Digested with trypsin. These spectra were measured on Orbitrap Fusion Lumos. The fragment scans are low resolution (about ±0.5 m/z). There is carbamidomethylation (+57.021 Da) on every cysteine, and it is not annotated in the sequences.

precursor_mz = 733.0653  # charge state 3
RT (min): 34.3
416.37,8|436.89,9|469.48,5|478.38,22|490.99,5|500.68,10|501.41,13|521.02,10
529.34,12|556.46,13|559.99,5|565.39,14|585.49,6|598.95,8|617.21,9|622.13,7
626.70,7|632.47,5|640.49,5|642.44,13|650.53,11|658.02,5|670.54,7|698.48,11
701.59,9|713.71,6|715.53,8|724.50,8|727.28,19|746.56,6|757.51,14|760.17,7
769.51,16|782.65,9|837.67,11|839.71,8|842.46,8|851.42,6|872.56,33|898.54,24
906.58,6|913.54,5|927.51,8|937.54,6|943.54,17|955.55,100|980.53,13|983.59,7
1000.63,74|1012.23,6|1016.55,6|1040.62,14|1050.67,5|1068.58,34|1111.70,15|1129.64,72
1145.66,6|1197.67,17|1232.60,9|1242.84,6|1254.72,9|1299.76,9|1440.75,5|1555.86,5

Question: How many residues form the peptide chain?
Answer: Its length is 20 residues.

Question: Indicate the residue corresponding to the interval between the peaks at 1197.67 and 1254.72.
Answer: The residue mass of glycine (G) is 57.02, which matches the gap of 57.05.

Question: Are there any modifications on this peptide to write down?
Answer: No modification to report.

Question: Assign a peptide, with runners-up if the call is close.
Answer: IGRIEEAEGIEGADDLLKLR
Match confidence: 99%
Also possible: none in contention

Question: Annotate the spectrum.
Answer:
416.37 → y3
529.34 → y4
642.44 → y5
757.51 → y6
872.56 → y7
436.89 → y7²⁺
943.54 → y8
1000.63 → y9
1129.64 → y10
565.39 → y10²⁺
1242.84 → y11
622.13 → y11²⁺
1299.76 → y12
650.53 → y12²⁺
698.48 → b6
898.54 → b8
478.38 → b9²⁺
1068.58 → b10
1197.67 → b11
1254.72 → b12
1440.75 → b14
1555.86 → b15
1012.23 → b19²⁺
983.59 → y9-NH3
556.46 → y10-H2O²⁺
937.54 → b9-H2O
1050.67 → b10-H2O
500.68 → y14³⁺ or y9²⁺
769.51 → b7 or b15-H2O²⁺
955.55 → b9 or b18²⁺
727.28 → precursor-H2O³⁺

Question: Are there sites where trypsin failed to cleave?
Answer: After R3 and K18; 2 in total.

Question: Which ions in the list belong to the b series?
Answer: b6, b8, b9, b10, b11, b12, b14, b15 and b19.

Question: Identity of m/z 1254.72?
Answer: It is b12 at m/z 1254.72: the first 12 residues (IGRIEEAEGIEG), charge 1+.